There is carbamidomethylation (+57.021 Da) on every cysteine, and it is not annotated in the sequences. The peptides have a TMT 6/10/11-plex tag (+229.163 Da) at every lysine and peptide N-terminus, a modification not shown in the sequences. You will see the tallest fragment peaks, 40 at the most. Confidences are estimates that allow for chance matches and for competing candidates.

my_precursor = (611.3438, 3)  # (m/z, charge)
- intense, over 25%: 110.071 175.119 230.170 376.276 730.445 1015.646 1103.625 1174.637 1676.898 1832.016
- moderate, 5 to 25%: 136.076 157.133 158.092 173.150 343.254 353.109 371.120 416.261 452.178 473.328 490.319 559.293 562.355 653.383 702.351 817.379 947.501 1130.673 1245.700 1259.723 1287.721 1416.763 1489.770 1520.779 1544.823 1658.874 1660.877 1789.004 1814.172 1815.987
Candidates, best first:
* LEDDDKLEQIR [99%]
Modified residues: only the fixed ones
Formula: C73[13C]8H136N18[15N]2O27
Precursor error: +0.2 ppm
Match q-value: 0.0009
Source protein: Tryptophan--tRNA ligase, cytoplasmic (WARS1, P23381)
Protein's organism: Homo sapiens
Observed mass: 1831.010 Da
Explained peaks: 175.119: y1+; 416.261: y3+; 1015.646: y6+; 1130.673: y7+; 1245.700: y8+; 1489.770: y10+; 343.254: b1+; 702.351: b4+; 817.379: b5+; 1174.637: b6+; 1287.721: b7+; 1416.763: b8+; 1544.823: b9+; 158.092: y1-NH3+; 1259.723: a7+; 1832.016: p+; 230.170: whole tag

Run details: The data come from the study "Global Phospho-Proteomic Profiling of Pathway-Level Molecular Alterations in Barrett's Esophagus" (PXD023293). The sample originates from Homo sapiens. The sample: material: esophageal biopsy; multiplexed: Barrett's esophagus, paired adjacent normal and non-Barrett's control biopsies. The enzyme used for digestion was trypsin. Mass spectrometer used: Q Exactive HF-X. Charge deconvolution was applied to those fragments whose charge was readable.